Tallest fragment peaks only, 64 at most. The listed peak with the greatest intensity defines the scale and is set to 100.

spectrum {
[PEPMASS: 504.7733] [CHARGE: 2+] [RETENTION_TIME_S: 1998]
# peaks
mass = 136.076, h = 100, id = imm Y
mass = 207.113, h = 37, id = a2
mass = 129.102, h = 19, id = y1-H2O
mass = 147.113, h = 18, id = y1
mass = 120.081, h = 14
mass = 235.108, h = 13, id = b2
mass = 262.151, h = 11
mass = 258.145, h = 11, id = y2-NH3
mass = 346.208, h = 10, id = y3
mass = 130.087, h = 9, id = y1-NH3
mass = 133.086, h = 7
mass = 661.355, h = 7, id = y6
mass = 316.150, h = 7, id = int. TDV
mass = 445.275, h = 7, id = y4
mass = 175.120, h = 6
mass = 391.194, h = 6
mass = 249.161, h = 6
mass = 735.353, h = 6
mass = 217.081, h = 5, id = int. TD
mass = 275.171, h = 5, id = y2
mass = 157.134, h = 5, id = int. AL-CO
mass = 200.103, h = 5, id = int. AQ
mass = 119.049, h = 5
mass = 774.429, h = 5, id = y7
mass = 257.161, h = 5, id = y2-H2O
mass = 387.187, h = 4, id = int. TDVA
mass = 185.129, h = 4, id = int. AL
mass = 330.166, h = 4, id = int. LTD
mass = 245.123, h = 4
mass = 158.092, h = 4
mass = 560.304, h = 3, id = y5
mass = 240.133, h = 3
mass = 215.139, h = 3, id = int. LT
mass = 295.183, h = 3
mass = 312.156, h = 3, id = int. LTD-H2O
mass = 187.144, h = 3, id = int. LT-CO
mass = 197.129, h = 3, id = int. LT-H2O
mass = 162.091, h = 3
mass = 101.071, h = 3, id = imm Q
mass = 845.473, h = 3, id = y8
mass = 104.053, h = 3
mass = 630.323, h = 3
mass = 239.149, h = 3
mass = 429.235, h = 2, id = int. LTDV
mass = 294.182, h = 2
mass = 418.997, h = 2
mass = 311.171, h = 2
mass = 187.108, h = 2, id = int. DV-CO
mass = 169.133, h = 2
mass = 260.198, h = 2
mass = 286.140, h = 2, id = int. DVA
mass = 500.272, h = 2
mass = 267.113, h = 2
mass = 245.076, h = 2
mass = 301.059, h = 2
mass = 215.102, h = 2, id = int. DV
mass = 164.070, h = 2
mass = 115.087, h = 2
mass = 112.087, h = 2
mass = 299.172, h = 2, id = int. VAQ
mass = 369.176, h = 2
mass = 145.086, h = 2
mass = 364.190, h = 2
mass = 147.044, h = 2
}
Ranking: {"YALTDVAQK": "high"}
PTMs: none; Calculated mass: 1007.5288 Da; Error: +3.3 ppm; Share of listed intensity explained: 73%; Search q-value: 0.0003; Protein's organism: Drosophila melanogaster

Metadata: The biological source of the sample is Drosophila melanogaster. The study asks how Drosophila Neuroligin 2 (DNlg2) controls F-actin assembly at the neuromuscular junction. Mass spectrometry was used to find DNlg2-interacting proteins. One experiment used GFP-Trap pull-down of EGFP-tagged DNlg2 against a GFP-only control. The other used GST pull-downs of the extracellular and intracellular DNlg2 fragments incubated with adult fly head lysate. Enzyme used for proteolysis: trypsin. Mass spectrometer Q Exactive, fragmentation HCD.